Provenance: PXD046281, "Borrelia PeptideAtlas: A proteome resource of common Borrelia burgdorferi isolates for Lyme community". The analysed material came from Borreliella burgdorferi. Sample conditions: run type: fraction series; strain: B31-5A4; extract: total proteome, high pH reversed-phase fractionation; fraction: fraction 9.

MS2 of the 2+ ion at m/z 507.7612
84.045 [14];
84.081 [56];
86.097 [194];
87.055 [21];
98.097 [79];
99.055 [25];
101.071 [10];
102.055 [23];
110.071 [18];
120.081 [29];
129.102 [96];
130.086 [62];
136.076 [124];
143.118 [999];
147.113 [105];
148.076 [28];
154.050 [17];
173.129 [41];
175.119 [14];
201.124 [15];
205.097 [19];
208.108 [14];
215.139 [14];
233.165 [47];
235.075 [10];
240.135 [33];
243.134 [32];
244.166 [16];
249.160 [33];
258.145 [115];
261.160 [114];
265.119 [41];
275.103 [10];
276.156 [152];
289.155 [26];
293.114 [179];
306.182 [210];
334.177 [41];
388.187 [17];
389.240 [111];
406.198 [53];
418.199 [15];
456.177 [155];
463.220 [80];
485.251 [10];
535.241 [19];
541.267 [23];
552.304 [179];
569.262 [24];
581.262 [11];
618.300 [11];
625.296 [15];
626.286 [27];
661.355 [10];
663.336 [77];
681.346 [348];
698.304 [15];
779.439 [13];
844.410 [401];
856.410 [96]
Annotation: 147.11 = y1 +K | 552.30 = y4 +IEY | 681.35 = y5 +E | 844.41 = y6 +Y | 334.18 = b2 +(ac)-KY | 463.22 = b3 +E | 129.10 = y1-H2O | 130.09 = y1-NH3 | 663.34 = y5-H2O | 143.12 = a1 | 306.18 = a2 | 215.14 = int(EI-CO) | 243.13 = int(EI) | 265.12 = int(YE-CO) | 275.10 = int(YE-H2O) | 293.11 = int(YE) | 388.19 = int(YEI-H2O) | 406.20 = int(YEI) | 535.24 = int(YEIE) | 84.05 = imm. E-H2O | 84.08 = imm. K-NH3 | 86.10 = imm. L/I | 102.06 = imm. E | 136.08 = imm. Y
Suggested sequence: (ac)-KYEIEYK
Estimated probability: 0.70
Close rivals: (ac)-KYEIYEK - 0.25
Two adjacent residues could be the other way round.